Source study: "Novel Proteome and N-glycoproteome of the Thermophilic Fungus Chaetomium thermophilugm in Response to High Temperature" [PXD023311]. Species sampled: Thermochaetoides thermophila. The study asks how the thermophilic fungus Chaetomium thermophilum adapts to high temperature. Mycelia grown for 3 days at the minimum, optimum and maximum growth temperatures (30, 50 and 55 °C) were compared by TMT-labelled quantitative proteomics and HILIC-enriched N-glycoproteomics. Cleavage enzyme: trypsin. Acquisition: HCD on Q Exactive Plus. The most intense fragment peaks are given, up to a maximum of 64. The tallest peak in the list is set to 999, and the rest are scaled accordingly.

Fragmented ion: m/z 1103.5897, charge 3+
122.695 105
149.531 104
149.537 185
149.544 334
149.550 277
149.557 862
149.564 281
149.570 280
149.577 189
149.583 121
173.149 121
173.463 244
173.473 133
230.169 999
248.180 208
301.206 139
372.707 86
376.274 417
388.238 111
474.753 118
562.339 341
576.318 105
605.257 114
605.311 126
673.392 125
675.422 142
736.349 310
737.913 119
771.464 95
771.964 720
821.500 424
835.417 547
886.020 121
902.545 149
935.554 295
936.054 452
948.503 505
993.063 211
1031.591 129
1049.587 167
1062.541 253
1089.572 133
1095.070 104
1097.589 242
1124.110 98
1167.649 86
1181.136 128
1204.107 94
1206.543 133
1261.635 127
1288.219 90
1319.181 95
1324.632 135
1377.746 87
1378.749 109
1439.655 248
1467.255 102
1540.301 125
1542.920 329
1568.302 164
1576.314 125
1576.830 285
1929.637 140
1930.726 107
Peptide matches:
  (tmt)-ASSTC(cam)VLNFDDVEVPK(tmt)E(cam)NLLGEK(tmt) (60%)
Measured neutral mass: 3307.747 Da
Identified fragments: 230.169: whole tag; 301.206: b1; 376.274: y1; 388.238: b2; 562.339: y3; 576.318: b4; 675.422: y4; 736.349: b5; 771.964: y9²⁺; 821.500: y10²⁺; 835.417: b6; 886.020: y11²⁺; 902.545: y6; 935.554: y12²⁺; 936.054: y12²⁺+i; 948.503: b7; 993.063: y13²⁺; 1062.541: b8; 1097.589: precursor-H2O³⁺; 1124.110: y15²⁺; 1181.136: y16²⁺; 1204.107: b17²⁺; 1324.632: b10; 1439.655: b11; 1467.255: b22²⁺; 1542.920: y9